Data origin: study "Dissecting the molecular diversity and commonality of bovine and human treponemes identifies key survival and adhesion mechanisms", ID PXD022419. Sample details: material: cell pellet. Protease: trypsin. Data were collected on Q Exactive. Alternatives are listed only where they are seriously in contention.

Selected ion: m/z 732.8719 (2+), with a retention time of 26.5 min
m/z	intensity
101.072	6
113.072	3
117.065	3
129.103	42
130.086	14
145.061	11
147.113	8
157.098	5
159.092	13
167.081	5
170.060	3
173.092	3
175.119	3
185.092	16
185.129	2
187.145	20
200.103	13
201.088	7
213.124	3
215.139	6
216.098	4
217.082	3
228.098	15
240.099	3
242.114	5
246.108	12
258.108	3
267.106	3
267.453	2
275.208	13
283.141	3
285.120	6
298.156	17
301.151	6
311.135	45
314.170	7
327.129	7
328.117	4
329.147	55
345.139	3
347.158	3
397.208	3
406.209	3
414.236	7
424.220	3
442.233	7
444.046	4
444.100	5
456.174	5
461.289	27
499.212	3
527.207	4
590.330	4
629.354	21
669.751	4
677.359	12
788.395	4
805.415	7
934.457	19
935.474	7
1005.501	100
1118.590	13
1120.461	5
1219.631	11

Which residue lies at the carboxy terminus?
That is lysine (K).

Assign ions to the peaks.
- y1+ +K, 147.113
- y2+ +K, 275.208
- y3+ +W, 461.289
- y4+ +E, 590.330
- y5+ +S, 677.359
- y6+ +Q, 805.415
- y7+ +E, 934.457
- y8+ +A, 1005.501
- y9+ +I, 1118.590
- y10+ +T, 1219.631
- b2+ +SG, 145.061
- b3+ +T, 246.108
- b4+ +T, 347.158
- y1-H2O+, 129.103
- y1-NH3+, 130.086
- y6-NH3+, 788.395
- b3-H2O+, 228.098
- b4-H2O+, 329.147
- b5-H2O+, 442.233
- a2+, 117.065
- int AE-CO, 173.092
- int IA, 185.129
- int TI-CO, 187.145
- int AE, 201.088
- int TI, 215.139
- int QS, 216.098
- int SE, 217.082
- int EQ-H2O, 240.099
- int EQ, 258.108
- int IAE, 314.170
- int EQS-H2O, 327.129
- int EQS, 345.139
- immonium Q, 101.072
- immonium W, 159.092

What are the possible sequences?
SGTTIAEQSEWKK (near certain)

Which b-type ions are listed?
b2, b3 and b4.